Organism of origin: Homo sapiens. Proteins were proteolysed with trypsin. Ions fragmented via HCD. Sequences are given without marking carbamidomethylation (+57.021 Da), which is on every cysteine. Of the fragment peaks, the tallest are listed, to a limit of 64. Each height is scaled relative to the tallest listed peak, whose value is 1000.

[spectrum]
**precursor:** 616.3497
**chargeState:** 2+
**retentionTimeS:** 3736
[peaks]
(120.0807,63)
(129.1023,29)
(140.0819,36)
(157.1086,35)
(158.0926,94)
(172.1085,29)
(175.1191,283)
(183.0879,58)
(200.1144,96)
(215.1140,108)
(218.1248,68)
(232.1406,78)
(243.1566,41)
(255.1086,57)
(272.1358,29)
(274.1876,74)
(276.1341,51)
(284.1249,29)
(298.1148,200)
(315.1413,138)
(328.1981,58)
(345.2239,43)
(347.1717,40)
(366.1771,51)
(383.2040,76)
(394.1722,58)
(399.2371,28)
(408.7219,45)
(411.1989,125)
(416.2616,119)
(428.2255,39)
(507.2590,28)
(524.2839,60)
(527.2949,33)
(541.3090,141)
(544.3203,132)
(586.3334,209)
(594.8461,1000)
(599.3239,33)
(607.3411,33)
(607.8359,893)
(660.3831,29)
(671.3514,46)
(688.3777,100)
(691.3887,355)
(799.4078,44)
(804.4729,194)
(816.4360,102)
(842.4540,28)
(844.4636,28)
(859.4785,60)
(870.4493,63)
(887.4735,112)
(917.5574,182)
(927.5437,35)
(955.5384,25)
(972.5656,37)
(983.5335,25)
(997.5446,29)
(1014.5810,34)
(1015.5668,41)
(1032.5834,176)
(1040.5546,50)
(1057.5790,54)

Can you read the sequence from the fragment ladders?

Charge 2+ and m/z 616.3497 put the neutral mass of the precursor at 1230.685 Da.

y series (read from the C-terminus; start 19.018, water plus a proton):
y1 175.1191: +156.1013 = R
y2 232.1406: +57.0215 = G
y3 345.2239: +113.0833 = L/I
y4 416.2616: +71.0377 = A
y5 544.3203: +128.0587 = Q
y6 691.3887: +147.0684 = F
y7 804.4729: +113.0842 = L/I
y8 917.5574: +113.0845 = L/I
y9 1032.5834: +115.0260 = D
From the final y ion to the whole peptide (MH+): 199.11 = possibly A + Q (order not shown)

Take a proton (1.007) as the start and read the b series from the N-terminus:
b(n) 200.1144: +199.1071 = possibly A + Q (order not shown)
b(n) 315.1413: +115.0269 = D
b(n) 428.2255: +113.0842 = L/I
b(n) 541.3090: +113.0835 = L/I
b(n) 688.3777: +147.0687 = F
b(n) 816.4360: +128.0583 = Q
b(n) 887.4735: +71.0375 = A
b(n) 1057.5790: +170.1055 = possibly A + V, or G + L/I (order not shown)
From: last b ion; to: whole peptide (MH+ - H2O); difference: 156.10 = R

The steps fix (199.1071 Da)DLLFQALGR, where a mass stands for residues that they leave open. Mass does not tell L from I, so L stands for either.

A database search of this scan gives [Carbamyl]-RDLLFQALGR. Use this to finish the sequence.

[Carbamyl]-R accounts for the 199.1071 gap (calc. 199.107).
The whole peptide comes to 1230.683 Da, against 1230.685 measured.

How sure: secure, 99%
Marked peaks:
y1	175.12
y2	232.14
y3	345.22
y4	416.26
y5	544.32
y6	691.39
y7	804.47
y8	917.56
y9	1032.58
b1	200.11
b2	315.14
b3	428.23
b4	541.31
b5	688.38
b6	816.44
b6 2+	408.72
b7	887.47
b9	1057.58
y1-H2O	157.11
y1-NH3	158.09
y2-NH3	215.11
y3-NH3	328.20
y4-NH3	399.24
y5-NH3	527.29
y9-H2O	1014.58
y9-NH3	1015.57
b2-NH3	298.11
b3-NH3	411.20
b4-NH3	524.28
b5-NH3	671.35
b6-NH3	799.41
b7-NH3	870.45
b8-NH3	983.53
b9-NH3	1040.55
a5	660.38
a7	859.48
precursor-H2O 2+	607.34
precursor-NH3 2+	607.84
internal FQ	276.13
internal FQA	347.17
F immonium	120.08